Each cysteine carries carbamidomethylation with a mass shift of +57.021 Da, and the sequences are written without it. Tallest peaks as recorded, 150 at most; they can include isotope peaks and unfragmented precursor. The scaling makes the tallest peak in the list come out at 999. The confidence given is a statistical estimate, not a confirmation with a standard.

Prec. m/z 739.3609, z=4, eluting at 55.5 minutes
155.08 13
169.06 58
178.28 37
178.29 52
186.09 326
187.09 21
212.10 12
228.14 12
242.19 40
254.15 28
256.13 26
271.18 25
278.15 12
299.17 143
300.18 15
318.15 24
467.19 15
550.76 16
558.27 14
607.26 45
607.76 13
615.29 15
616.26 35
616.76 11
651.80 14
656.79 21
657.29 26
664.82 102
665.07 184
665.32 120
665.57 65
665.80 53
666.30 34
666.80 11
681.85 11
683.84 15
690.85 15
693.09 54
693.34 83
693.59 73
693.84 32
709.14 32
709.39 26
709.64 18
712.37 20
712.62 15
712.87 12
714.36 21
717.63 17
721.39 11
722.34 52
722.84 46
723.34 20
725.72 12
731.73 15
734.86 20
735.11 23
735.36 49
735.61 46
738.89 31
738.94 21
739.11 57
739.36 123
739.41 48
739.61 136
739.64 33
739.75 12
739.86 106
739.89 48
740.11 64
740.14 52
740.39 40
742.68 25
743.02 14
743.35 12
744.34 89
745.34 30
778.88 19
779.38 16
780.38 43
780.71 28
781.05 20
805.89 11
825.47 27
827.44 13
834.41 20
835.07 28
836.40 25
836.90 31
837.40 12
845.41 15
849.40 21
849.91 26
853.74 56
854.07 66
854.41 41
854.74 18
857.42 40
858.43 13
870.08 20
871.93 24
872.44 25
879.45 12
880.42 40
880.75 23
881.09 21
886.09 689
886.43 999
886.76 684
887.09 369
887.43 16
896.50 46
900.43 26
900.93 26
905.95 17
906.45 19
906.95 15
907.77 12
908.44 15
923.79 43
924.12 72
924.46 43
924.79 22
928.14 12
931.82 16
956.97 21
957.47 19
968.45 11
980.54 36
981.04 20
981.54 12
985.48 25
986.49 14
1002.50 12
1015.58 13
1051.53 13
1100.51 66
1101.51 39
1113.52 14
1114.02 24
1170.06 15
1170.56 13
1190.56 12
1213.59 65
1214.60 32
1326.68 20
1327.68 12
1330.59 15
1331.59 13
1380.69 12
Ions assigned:
* 278.15 = y2
* 558.27 = y4
* 744.34 = y6
* 857.42 = y7
* 985.48 = y8
* 1100.51 = y9
* 550.76 = y9^2
* 1213.59 = y10
* 1326.68 = y11
* 1113.52 = y20^2
* 742.68 = y20^3
* 1170.06 = y21^2
* 780.38 = y21^3
* 853.74 = y23^3
* 886.09 = y24^3
* 664.82 = y24^4
* 923.79 = y25^3
* 693.09 = y25^4
* 186.09 = b2
* 299.17 = b3
* 968.45 = y8-NH3
* 169.06 = b2-NH3
* 712.37 = b7-NH3
* 1190.56 = b23-NH3^2
* 271.18 = a3
* 734.86 = p-H2O^4
* 735.11 = p-NH3^4
* 739.36 = p^4
* 155.08 = int. PG
* 228.14 = int. NL
* 318.15 = int. PGY
* 467.19 = int. GEE(me)H
* 187.09 = b2 M+1
* 300.18 = b3 M+1
* 665.07 = y24^4 M+1
* 665.32 = y24^4 M+2
* 665.57 = y24^4 M+3
* 693.34 = y25^4 M+1
* 693.59 = y25^4 M+2
* 693.84 = y25^4 M+3
* 735.36 = p-NH3^4 M+1
* 735.61 = p-NH3^4 M+2
* 739.61 = p^4 M+1
* 739.86 = p^4 M+2
* 740.11 = p^4 M+3
* 743.02 = y20^3 M+1
* 743.35 = y20^3 M+2
* 745.34 = y6 M+1
* 780.71 = y21^3 M+1
* 781.05 = y21^3 M+2
* 854.07 = y23^3 M+1
* 854.41 = y23^3 M+2
* 854.74 = y23^3 M+3
* 858.43 = y7 M+1
* 886.43 = y24^3 M+1
* 886.76 = y24^3 M+2
* 887.09 = y24^3 M+3
* 924.12 = y25^3 M+1
* 924.46 = y25^3 M+2
* 924.79 = y25^3 M+3
* 986.49 = y8 M+1
* 1101.51 = y9 M+1
* 1114.02 = y20^2 M+1
* 1170.56 = y21^2 M+1
* 1214.60 = y10 M+1
* 1327.68 = y11 M+1
Rank 1: ANLPGYLGNCHSSGTVILDQLGEE(me)HMK (0.80); or ANLPGYLGNCHSSGTVILDQLGE(me)EHMK (0.05)
Species: Escherichia coli

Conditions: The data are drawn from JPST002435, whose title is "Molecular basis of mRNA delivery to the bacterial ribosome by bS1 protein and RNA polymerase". In terms of species, the sample is from Escherichia coli. The study examines how the 30S ribosomal subunit is recruited to mRNAs by ribosomal protein bS1 and RNA polymerase, combining cryo-EM, single-molecule fluorescence and whole-cell cross-linking mass spectrometry. These runs are peptide size-exclusion fractions of one cross-linked E. coli sample enriched by RNA polymerase (RpoB) pull-down, each injected once or twice. Experimental condition: fraction: peptide SEC fraction 7. Digestion was done with trypsin. For these measurements the instrument was Orbitrap Fusion Lumos and fragmentation was done by HCD.